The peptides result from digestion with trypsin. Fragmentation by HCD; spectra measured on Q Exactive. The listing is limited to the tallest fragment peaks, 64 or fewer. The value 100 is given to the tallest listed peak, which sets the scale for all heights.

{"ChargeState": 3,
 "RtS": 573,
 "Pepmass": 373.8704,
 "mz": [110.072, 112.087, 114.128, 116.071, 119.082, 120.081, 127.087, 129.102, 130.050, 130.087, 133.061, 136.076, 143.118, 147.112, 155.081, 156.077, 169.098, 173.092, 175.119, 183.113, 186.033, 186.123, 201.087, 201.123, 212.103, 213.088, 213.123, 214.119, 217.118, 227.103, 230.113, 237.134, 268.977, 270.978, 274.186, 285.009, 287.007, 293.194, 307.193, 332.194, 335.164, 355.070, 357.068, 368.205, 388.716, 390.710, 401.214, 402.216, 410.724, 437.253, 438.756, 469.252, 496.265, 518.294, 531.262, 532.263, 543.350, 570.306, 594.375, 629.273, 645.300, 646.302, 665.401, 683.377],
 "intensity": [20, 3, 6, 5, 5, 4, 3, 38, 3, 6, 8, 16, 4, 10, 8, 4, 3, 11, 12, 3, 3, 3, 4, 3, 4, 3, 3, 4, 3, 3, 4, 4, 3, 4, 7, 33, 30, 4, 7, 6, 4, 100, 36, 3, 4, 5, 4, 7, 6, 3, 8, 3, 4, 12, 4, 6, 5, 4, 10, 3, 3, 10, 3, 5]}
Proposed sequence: AEVHITHGGAK
Match probability: 99%
Runners-up: n/a
Chemical formula: C48H78N16O15
Calculated monoisotopic mass: 1118.5833 Da
Share of listed intensity explained: 22%
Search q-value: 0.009
Measured neutral mass: 1118.589 Da
Residues the ladder does not order: A1-E2, G8-A10
Assignments: 147.112 (y1), 332.194 (y4), 469.252 (y5), 570.306 (y6), 683.377 (y7), 410.724 (y8^2), 201.087 (b2), 129.102 (y1-H2O), 130.087 (y1-NH3), 201.123 (y2-NH3), 402.216 (y8-NH3^2), 173.092 (a2), 110.072 (immonium H)